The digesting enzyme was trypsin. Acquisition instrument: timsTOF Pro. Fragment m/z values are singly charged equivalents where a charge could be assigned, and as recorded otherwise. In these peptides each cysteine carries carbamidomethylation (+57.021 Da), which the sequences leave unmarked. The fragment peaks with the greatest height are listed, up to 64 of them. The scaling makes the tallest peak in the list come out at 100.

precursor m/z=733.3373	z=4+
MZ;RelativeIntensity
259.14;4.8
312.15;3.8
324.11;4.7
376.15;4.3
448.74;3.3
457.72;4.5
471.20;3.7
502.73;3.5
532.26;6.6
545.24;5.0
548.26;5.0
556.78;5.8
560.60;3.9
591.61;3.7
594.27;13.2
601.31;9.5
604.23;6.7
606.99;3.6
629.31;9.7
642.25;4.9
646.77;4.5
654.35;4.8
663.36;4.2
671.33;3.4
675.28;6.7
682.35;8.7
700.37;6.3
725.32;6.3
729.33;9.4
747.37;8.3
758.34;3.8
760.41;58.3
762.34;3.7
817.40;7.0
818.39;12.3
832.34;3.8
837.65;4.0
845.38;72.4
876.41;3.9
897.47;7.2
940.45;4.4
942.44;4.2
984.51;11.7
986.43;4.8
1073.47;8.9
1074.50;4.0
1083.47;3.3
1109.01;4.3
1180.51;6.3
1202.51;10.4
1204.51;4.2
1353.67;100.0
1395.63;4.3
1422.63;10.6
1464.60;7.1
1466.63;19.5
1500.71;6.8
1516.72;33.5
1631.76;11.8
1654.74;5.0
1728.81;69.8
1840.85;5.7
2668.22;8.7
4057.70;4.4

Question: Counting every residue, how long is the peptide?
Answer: Residues: 28.

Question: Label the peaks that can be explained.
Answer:
376.15,internal PDY
556.78,y11²⁺
594.27,internal PGSQSH
604.23,b5
663.36,y7
675.28,b6
760.41,y8
845.38,b8
876.41,y25³⁺
897.47,y9
942.44,b9
984.51,y10
986.43,y19-NH3²⁺
1073.47,b10
1202.51,b11
1353.67,y14
1516.72,y15
1631.76,y16
1728.81,y17
1840.85,y18-NH3

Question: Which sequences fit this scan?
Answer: SESYHAGLPMEPDYPGSQSHPGFAGVGR [99%]